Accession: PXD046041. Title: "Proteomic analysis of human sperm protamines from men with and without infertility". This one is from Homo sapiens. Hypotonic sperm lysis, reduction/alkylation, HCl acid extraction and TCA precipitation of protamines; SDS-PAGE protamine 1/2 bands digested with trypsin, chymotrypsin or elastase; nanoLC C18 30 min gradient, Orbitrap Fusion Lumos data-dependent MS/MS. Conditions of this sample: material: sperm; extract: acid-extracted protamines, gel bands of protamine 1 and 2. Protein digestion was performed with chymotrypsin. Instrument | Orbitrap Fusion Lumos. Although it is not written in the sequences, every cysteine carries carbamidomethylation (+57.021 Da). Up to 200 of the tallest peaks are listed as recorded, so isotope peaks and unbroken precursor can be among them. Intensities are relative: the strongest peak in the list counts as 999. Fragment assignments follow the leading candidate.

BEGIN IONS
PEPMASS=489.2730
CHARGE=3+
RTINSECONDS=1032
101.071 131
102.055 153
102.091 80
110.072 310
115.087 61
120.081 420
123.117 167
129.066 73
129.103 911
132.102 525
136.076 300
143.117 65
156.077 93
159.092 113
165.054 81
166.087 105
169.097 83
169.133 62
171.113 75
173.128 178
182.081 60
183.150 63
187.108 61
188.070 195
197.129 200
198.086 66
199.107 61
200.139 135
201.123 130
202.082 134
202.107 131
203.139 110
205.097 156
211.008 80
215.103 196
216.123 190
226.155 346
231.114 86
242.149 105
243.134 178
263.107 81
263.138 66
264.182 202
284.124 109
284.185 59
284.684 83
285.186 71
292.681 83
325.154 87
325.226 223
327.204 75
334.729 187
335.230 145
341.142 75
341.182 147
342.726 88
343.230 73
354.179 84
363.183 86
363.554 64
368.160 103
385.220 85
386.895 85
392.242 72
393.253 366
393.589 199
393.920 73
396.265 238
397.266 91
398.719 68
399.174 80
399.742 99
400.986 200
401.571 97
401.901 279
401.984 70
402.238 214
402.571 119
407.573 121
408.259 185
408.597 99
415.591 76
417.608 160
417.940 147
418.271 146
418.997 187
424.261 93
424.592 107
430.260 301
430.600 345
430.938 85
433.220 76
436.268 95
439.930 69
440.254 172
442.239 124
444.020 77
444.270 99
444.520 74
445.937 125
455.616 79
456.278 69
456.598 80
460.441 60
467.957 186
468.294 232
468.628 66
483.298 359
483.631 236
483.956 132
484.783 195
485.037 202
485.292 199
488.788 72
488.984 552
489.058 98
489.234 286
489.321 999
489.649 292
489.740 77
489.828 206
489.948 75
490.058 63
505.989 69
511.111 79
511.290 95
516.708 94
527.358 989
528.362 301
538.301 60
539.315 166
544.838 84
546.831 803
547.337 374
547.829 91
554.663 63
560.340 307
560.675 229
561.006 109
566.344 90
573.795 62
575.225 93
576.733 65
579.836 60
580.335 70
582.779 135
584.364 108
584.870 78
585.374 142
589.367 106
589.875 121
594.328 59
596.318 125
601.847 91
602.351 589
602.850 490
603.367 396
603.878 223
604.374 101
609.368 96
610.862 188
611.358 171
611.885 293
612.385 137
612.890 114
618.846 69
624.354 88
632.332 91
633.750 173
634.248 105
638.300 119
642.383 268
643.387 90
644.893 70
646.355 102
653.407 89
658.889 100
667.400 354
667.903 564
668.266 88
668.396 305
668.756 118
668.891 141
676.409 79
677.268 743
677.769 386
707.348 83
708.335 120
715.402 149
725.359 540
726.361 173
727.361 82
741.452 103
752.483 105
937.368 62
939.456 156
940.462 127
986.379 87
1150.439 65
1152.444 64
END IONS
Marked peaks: 132.10 y1, 203.14 y2, 527.36 y5, 264.18 y5²⁺, 642.38 y6, 741.45 y7, 200.14 b2, 385.22 b4, 442.24 b5, 596.32 b7, 725.36 b8, 363.18 b8²⁺, 939.46 b10, 632.33 b13²⁺, 120.08 b3-H2O²⁺, 707.35 b8-H2O, 708.34 b8-NH3, 354.18 b8-H2O²⁺, 573.80 b12-H2O²⁺, 101.07 immonium Q, 102.06 immonium E, 528.36 y5 isotope, 643.39 y6 isotope, 726.36 b8 isotope, 727.36 b8 2nd isotope, 940.46 b10 isotope
Match: AKGQGPGEVDPKVAL, probability 99%
Precursor error: +2.4 ppm; Cleavages seen: 9 of 14; Species: Homo sapiens